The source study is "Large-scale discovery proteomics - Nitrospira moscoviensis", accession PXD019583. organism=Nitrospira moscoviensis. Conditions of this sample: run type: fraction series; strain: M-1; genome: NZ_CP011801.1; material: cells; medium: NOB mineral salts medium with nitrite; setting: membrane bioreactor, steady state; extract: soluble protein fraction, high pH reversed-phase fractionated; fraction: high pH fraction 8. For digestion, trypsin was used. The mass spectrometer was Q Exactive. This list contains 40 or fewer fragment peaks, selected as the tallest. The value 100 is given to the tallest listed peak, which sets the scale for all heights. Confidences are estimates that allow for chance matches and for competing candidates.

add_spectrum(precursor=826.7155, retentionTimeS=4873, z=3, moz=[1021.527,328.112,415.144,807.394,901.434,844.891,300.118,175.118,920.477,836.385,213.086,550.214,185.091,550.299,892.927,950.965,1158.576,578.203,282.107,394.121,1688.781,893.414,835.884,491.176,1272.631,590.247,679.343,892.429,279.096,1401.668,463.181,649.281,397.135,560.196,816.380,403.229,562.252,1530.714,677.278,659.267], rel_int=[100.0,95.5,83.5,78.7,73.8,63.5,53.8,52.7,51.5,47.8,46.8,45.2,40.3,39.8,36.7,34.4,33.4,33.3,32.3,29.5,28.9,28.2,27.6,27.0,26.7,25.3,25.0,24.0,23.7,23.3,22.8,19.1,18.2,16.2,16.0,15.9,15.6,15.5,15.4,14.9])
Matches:
  SPDDYVIGTEENHTIQEFVER | 0.99
Matched intensity: 96%
Cleavages seen: 18 of 20
Source protein: GDP-mannose 4,6-dehydratase (MUR, A0A0K2GG12)
Residues: 246-266
Observed mass: 2477.125 Da
Residues the ladder does not order: S1-P2, V19-E20
Explained peaks: 175.12 -> y1, 185.09 -> b2, 213.09 -> int. PD, 279.10 -> int. DY, 282.11 -> b3-H2O, 300.12 -> b3, 328.11 -> int. PDD, 394.12 -> int. DDY, 397.14 -> b4-H2O, 403.23 -> y3, 415.14 -> b4, 491.18 -> int. PDDY, 550.21 -> a5, 550.30 -> y4, 560.20 -> b5-H2O, 578.20 -> b5, 590.25 -> int. PDDYV, 649.28 -> a6, 659.27 -> b6-H2O, 677.28 -> b6, 679.34 -> y5, 807.39 -> y6, 816.38 -> y13²⁺, 835.88 -> y14-H2O²⁺, 836.39 -> b15²⁺, 844.89 -> y14²⁺, 892.43 -> y15-H2O²⁺, 892.93 -> y15-NH3²⁺, 901.43 -> y15²⁺, 920.48 -> y7, 950.97 -> y16²⁺, 1021.53 -> y8, 1158.58 -> y9, 1272.63 -> y10, 1401.67 -> y11, 1530.71 -> y12, 1688.78 -> y14